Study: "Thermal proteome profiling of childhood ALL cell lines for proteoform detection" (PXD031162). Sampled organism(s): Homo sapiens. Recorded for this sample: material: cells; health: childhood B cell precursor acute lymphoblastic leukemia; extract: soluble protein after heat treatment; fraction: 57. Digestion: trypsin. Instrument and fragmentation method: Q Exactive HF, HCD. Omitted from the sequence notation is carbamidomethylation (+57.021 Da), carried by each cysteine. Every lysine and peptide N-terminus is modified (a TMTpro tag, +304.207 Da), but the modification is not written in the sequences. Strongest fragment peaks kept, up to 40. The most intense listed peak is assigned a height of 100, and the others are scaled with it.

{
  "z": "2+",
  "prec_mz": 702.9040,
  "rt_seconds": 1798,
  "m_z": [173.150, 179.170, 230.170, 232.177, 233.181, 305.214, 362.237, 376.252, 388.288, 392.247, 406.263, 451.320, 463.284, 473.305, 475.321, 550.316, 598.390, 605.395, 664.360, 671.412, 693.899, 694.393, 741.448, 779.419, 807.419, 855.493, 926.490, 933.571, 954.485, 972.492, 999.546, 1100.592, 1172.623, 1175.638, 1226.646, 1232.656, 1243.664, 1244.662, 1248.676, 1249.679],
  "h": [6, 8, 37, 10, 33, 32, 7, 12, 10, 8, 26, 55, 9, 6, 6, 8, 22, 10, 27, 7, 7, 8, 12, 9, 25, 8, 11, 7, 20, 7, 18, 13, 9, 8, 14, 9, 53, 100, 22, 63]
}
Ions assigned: y(1) 451.32, y(2) 598.39, y(3) 741.45, y(4) 855.49, y(6) 999.55, b(1) 406.26, b(2) 463.28, b(3) 550.32, b(4) 664.36, b(5) 807.42, b(6) 954.49, a(5) 779.42, a(6) 926.49, parent-H2O(2+) 693.90, parent-NH3(2+) 694.39, whole tag 305.21
Top hit: TGSNE[Methyl]FK [90%]
PTMs: methylation on E5; Molecular formula: C50[13C]14H103N11[15N]4O19; Calculated monoisotopic mass: 1403.7906 Da; Matched intensity: 39%; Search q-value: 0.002; Protein: Mitotic checkpoint protein BUB3 (BUB3, O43684); Position in protein: 2-8